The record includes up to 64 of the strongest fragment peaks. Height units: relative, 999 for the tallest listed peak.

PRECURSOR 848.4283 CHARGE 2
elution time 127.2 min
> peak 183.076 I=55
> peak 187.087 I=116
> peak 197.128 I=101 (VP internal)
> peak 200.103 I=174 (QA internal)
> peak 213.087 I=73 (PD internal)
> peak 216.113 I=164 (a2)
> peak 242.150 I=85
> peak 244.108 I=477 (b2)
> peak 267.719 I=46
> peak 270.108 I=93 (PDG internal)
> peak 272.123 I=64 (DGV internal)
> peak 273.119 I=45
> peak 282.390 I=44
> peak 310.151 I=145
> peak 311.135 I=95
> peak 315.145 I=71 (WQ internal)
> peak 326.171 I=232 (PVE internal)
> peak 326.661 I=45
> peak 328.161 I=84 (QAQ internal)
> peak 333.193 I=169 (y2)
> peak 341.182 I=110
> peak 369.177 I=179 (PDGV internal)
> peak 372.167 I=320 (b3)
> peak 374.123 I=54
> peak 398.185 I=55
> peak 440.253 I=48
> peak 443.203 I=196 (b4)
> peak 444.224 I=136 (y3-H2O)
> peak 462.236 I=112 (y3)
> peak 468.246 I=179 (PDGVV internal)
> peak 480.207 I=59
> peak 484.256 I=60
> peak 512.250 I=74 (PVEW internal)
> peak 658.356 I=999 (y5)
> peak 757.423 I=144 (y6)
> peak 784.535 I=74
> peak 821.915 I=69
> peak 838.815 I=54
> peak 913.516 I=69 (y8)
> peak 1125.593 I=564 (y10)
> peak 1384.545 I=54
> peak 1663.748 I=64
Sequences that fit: {"GWQAQPDGVVPVEWK": "confident, 99%"}
Mods: none; Precursor mass error: +0.2 ppm; Share of listed intensity explained: 77%; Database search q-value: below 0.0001; Protein: Type I restriction system specificity protein (hsdS-2, Q8KBA9); Protein positions: 240-254; Species: Chlorobaculum tepidum

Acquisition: Source species: Chlorobaculum tepidum TLS. Conditions of this sample: material: whole cell lysate; time: 20 hours post incubation. The protease here was trypsin. Fragmentation technique: HCD.